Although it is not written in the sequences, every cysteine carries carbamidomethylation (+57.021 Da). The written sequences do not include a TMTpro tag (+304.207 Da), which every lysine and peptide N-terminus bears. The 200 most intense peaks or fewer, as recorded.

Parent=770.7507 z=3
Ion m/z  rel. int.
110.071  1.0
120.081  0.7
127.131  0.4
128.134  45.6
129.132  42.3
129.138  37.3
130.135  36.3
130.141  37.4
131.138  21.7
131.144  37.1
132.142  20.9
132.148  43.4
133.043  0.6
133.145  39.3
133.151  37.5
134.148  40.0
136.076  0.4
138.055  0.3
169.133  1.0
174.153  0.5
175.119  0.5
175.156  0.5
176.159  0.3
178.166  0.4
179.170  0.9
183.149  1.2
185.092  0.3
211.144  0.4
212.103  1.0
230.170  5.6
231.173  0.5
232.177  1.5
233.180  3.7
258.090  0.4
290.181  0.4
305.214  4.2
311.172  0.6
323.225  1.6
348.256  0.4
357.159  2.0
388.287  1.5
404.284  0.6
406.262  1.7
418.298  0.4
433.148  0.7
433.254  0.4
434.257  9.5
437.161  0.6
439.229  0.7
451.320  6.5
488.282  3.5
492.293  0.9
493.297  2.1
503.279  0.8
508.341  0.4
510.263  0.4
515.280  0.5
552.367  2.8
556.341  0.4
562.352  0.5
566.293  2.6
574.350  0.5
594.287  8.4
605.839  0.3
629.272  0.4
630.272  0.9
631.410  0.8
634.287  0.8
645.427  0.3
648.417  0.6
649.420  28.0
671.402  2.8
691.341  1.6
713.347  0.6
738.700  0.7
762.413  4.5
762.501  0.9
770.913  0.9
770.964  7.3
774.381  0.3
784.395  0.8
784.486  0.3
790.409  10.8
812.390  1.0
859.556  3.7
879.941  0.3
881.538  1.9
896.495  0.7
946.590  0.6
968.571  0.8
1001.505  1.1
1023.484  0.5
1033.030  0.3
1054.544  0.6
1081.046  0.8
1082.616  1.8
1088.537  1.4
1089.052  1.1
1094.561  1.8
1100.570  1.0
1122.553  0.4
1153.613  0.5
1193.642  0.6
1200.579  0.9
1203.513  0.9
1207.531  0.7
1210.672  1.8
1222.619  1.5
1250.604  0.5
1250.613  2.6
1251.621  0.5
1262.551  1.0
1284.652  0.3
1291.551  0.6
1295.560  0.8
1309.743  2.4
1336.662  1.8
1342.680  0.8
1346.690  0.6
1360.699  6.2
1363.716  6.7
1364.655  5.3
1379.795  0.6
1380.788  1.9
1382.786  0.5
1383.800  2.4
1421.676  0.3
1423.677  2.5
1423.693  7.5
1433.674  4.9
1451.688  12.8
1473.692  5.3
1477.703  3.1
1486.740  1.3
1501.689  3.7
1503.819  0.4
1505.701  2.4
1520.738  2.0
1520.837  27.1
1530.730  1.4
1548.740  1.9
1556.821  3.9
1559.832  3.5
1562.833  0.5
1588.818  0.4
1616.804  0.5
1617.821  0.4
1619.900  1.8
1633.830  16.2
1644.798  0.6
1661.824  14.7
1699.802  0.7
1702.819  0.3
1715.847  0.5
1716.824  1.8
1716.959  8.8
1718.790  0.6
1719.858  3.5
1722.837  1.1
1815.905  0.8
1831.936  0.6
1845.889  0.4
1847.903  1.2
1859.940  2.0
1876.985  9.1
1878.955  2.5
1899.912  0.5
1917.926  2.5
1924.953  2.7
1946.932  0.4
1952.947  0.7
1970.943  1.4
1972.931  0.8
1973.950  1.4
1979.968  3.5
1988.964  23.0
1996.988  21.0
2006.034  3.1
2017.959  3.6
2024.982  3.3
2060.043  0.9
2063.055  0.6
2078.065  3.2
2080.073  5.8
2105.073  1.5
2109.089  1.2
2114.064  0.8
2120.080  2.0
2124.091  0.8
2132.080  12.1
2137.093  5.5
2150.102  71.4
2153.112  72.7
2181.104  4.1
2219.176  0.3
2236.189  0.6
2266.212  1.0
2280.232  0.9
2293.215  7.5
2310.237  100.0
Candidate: unassigned
Neutral mass: 2309.230 Da

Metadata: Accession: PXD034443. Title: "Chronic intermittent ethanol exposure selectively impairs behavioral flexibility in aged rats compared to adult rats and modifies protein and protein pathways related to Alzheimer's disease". The sample was taken from Rattus norvegicus. Experimental condition: material: hippocampus; time: aged (70 weeks old at start); tmt mix: ethanol gavage and water gavage rats; fraction: 2. Cleaved with trypsin. MS/MS acquired on Q Exactive HF.